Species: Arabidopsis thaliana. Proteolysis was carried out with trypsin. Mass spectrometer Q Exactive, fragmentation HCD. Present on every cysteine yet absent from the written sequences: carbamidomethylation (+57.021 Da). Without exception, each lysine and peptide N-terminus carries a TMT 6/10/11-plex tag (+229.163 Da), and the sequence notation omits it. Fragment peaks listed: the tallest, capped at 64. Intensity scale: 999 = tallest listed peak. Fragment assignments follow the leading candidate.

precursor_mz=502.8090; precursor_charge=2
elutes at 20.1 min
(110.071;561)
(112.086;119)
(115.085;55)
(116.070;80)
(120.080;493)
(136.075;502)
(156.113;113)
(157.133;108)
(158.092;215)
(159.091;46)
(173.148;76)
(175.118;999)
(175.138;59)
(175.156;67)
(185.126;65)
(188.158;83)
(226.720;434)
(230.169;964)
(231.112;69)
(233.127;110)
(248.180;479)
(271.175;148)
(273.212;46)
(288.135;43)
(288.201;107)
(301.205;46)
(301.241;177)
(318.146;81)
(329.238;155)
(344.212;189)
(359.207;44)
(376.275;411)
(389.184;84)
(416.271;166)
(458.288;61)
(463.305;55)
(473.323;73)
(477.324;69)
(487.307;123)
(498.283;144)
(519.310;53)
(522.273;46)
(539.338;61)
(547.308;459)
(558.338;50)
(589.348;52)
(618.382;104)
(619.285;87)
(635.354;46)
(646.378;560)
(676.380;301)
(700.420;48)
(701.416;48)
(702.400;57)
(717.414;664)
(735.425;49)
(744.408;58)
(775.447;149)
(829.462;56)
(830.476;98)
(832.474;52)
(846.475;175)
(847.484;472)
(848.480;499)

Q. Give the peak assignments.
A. 175.118 = y1 +R, 288.201 = y2 +I, 589.348 = y5 +MVA, 676.380 = y6 +S, 329.238 = b1 +V, 416.271 = b2 +S, 547.308 = b3 +M, 646.378 = b4 +V, 717.414 = b5 +A, 158.092 = y1-NH3, 271.175 = y2-NH3, 301.241 = a1, 519.310 = a3, 618.382 = a4, 318.146 = SMV internal, 389.184 = SMVA internal, 112.086 = Imm-R-NH3, 230.169 = tag ion

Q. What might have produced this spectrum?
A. VSMVAIR
Assignment confidence: 99%

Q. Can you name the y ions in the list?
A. y1, y2, y5 and y6.

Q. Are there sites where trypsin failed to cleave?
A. There are none.

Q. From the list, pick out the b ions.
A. b1, b2, b3, b4 and b5.